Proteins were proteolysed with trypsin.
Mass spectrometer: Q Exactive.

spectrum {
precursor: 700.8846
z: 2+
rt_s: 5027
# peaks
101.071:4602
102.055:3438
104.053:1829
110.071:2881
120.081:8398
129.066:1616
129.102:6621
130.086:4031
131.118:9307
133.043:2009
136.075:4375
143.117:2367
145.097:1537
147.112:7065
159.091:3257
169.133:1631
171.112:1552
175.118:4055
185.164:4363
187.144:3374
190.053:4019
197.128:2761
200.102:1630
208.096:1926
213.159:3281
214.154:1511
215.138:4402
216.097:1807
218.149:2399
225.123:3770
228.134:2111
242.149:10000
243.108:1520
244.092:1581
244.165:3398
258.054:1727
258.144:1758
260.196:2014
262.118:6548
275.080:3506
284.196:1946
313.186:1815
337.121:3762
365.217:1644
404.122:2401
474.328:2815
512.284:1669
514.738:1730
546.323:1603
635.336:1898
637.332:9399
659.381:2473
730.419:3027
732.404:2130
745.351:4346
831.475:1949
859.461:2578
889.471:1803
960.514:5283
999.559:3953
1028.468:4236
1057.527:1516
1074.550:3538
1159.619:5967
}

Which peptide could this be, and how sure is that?
LQAQEDEITLLK, 99%

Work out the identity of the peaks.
{"immonium Q": 101.071, "immonium E": 102.055, "y1-H2O": 129.102, "y1-NH3": 130.086, "y1": 147.112, "a2": 214.154, "b2-NH3": 225.123, "b2": 242.149, "y2": 260.196, "b3": 313.186, "y4": 474.328, "y11-H2O²⁺": 635.336, "y7": 831.475, "y8": 960.514, "y10": 1159.619}
Probable co-eluting peptide: C[Carbamidomethyl]NEPAVWSQLAK (2+), giving y2 218.149, b2 275.080, b3 404.122, y5 546.323, y6 732.404, y9 999.559